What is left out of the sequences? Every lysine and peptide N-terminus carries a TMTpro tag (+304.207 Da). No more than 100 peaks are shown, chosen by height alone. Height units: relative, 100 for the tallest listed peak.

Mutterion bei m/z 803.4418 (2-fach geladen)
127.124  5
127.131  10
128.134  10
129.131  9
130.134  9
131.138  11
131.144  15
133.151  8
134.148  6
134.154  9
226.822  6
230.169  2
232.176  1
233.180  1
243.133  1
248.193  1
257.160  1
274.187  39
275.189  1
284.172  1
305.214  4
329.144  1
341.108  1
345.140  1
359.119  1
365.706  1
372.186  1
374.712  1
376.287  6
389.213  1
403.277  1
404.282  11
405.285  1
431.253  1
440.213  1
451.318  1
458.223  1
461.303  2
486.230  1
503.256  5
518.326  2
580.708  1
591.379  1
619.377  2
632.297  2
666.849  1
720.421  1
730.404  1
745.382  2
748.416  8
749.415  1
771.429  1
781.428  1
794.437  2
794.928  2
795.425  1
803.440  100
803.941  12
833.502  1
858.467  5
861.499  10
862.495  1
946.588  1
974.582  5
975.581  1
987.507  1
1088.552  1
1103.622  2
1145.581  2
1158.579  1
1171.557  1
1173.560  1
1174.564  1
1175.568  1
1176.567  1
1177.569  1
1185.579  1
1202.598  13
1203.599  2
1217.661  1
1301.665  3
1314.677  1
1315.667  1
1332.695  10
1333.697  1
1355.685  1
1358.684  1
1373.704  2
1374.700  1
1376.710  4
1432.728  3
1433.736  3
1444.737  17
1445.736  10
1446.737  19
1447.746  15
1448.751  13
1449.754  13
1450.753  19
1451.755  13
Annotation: {"274.187": "y2+ +VR", "389.213": "y3+ +D", "503.256": "y4+ +N", "632.297": "y5+ +E", "745.382": "y6+ +I", "858.467": "y7+ +L", "987.507": "y8+ +E", "1088.552": "y9+ +T", "1145.581": "y10+ +G", "1202.598": "y11+ +G", "404.282": "b1+ +V", "461.303": "b2+ +G", "518.326": "b3+ +G", "619.377": "b4+ +T", "748.416": "b5+ +E", "861.499": "b6+ +L", "974.582": "b7+ +I", "1103.622": "b8+ +E", "1217.661": "b9+ +N", "1332.695": "b10+ +D", "257.160": "y2-NH3+", "372.186": "y3-NH3+", "486.230": "y4-NH3+", "1185.579": "y11-NH3+", "730.404": "b5-H2O+", "1314.677": "b10-H2O+", "1315.667": "b10-NH3+", "376.287": "a1+", "591.379": "a4+", "720.421": "a5+", "833.502": "a6+", "946.588": "a7+", "794.437": "p-H2O++", "794.928": "p-NH3++", "803.440": "p++", "243.133": "internal EL", "329.144": "internal NDV", "341.108": "internal END-H2O", "345.140": "internal GGTE", "359.119": "internal END", "305.214": "tag ion", "127.124": "reporter ion", "127.131": "reporter ion", "128.134": "reporter ion", "129.131": "reporter ion", "130.134": "reporter ion", "131.138": "reporter ion", "131.144": "reporter ion", "133.151": "reporter ion", "134.148": "reporter ion", "134.154": "reporter ion", "275.189": "y2+ isotope", "405.285": "b1+ isotope", "749.415": "b5+ isotope", "795.425": "p-NH3++ isotope", "803.941": "p++ isotope", "862.495": "b6+ isotope", "975.581": "b7+ isotope", "1203.599": "y11+ isotope", "1333.697": "b10+ isotope"}
Proposed peptide: VGGTELIENDVR, probability 0.99
Modifications: only the fixed ones
Formula: C62[13C]7H117N17[15N]2O24
Precursor error: -0.2 ppm
Matched intensity: 69%
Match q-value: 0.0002
Source protein: Nitrogen assimilation regulatory protein NtrX (ntrX, Q6MIW1)
Protein positions: 268-279
Precursor neutral mass: 1604.869 Da
Order not shown by the fragments: V11-R12

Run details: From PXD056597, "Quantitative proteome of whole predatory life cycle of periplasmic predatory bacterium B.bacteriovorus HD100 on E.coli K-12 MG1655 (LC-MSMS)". Source species: Bdellovibrio bacteriovorus HD100. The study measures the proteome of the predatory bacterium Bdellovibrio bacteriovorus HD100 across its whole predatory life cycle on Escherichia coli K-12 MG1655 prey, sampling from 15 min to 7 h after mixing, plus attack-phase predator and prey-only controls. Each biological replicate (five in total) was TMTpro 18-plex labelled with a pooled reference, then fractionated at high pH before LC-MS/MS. Proteins were cut into peptides with trypsin. The instrument in this experiment was Orbitrap Fusion Lumos.